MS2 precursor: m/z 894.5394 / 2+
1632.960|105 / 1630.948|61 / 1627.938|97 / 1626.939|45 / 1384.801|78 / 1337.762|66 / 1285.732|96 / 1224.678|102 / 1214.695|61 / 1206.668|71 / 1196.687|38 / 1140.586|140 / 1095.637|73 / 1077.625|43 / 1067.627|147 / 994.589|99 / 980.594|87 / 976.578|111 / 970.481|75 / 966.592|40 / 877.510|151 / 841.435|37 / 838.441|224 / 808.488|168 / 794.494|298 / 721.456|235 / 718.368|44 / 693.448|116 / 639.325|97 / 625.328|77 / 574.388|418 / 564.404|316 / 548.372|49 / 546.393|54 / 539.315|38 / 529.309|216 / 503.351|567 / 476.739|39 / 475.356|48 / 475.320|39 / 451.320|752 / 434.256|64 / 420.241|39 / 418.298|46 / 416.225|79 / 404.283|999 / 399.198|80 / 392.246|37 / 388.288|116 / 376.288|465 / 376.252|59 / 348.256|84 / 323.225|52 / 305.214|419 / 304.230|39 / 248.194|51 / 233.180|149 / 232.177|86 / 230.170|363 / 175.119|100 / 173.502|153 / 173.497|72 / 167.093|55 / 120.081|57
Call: (tmtpro)-VVAFSSVTELK(tmtpro) (confidence 99%)
Modifications: a TMTpro tag on the N-terminus and a TMTpro tag on K11
Monoisotopic mass: 1787.0690 Da
Matched intensity: 67%
Cleavages seen: 9 of 10
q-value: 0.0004
Observed mass: 1787.064 Da
Order not fixed by the main ion series: S6-V7
Ion assignments:
y(1): 451.320
y(2): 564.404
y(3): 693.448
y(4): 794.494
y(6): 980.594
y(7): 1067.627
y(8): 1214.695
y(9): 1285.732
y(10): 1384.801
b(1): 404.283
b(2): 503.351
b(3): 574.388
b(4): 721.456
b(5): 808.488
b(7): 994.589
b(8): 1095.637
b(9): 1224.678
b(10): 1337.762
y(8)-H2O: 1196.687
b(6)-H2O: 877.510
b(7)-H2O: 976.578
b(8)-H2O: 1077.625
b(9)-H2O: 1206.668
a(1): 376.288
a(2): 475.356
a(3): 546.393
a(7): 966.592
immonium F: 120.081
tag ion: 305.214

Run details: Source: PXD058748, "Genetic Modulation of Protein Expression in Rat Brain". Organism: Rattus norvegicus. Recorded for this sample: material: whole brain. Cleaved with trypsin. Fragmentation by HCD; spectra measured on Orbitrap Fusion.